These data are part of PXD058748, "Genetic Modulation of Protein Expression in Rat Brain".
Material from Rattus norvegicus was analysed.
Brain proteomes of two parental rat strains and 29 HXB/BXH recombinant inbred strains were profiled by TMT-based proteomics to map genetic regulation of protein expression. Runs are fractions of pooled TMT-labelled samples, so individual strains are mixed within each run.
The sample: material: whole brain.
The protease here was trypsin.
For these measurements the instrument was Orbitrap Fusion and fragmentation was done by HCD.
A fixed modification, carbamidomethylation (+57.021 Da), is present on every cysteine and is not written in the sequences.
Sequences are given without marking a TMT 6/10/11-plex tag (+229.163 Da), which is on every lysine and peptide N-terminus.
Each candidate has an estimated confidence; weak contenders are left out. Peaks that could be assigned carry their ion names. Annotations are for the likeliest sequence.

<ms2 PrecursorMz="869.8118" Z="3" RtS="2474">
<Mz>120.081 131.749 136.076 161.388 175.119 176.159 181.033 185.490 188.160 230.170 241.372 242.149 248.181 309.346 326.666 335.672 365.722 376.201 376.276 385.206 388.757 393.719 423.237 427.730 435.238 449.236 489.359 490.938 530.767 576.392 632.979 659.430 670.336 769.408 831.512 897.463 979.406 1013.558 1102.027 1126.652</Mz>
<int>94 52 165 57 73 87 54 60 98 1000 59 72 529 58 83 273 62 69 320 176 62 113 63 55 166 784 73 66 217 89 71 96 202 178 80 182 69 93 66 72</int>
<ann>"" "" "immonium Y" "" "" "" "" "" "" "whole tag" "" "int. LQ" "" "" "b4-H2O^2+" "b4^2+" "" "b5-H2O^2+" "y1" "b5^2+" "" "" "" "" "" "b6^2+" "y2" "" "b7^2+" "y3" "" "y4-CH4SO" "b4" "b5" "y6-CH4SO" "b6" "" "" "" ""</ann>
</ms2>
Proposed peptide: SHSEVQYVVLQNVATM[+15.9949]SIK
Assignment confidence: 90%
Next best: none
PTMs: oxidation on M16
Molecular formula: C109[13C]8H193N27[15N]2O35S
Theoretical neutral mass: 2606.4144 Da
Cleavages seen: 7 of 18
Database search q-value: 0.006